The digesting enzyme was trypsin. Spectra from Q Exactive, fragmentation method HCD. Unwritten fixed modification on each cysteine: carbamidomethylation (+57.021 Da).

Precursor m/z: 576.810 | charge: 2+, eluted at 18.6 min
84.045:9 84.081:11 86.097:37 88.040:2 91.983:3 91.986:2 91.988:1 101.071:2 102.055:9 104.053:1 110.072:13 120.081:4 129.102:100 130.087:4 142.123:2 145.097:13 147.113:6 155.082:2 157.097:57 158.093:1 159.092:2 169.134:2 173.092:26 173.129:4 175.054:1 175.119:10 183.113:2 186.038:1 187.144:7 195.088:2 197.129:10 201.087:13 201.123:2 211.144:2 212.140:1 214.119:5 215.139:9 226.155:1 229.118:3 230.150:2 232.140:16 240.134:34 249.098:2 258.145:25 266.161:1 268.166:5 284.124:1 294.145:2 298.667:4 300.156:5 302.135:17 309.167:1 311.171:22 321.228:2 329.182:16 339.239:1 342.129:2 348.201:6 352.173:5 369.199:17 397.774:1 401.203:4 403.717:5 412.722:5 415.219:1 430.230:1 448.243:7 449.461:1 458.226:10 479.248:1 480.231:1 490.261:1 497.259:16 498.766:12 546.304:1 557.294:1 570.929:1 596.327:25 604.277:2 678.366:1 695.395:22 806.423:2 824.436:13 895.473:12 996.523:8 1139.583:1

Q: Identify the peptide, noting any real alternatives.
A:
  (carb)-ITAEVVQHGR | fairly confident

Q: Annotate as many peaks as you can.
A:
m/z 175.119: y1
m/z 232.140: y2
m/z 369.199: y3
m/z 497.259: y4
m/z 596.327: y5
m/z 298.667: y5²⁺
m/z 695.395: y6
m/z 348.201: y6²⁺
m/z 824.436: y7
m/z 412.722: y7²⁺
m/z 895.473: y8
m/z 448.243: y8²⁺
m/z 996.523: y9
m/z 498.766: y9²⁺
m/z 157.097: b1
m/z 258.145: b2
m/z 329.182: b3
m/z 458.226: b4
m/z 557.294: b5
m/z 158.093: y1-NH3
m/z 352.173: y3-NH3
m/z 479.248: y4-H2O
m/z 480.231: y4-NH3
m/z 678.366: y6-NH3
m/z 806.423: y7-H2O
m/z 403.717: y7-H2O²⁺
m/z 240.134: b2-H2O
m/z 311.171: b3-H2O
m/z 129.102: a1
m/z 230.150: a2
m/z 430.230: a4
m/z 145.097: int. TA-CO
m/z 155.082: int. TA-H2O
m/z 173.092: int. TA
m/z 195.088: int. HG
m/z 201.087: int. AE
m/z 201.123: int. EV-CO
m/z 229.118: int. EV
m/z 284.124: int. TAE-H2O
m/z 300.156: int. AEV
m/z 302.135: int. TAE
m/z 401.203: int. TAEV
m/z 84.045: imm E-H2O
m/z 86.097: imm L/I
m/z 101.071: imm Q
m/z 102.055: imm E
m/z 110.072: imm H

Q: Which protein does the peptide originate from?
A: Large ribosomal subunit protein bL21 (rplU, A0A191W197), residues 59 to 68.

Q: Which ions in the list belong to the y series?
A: y1, y2, y3, y4, y5, y6, y7, y8 and y9.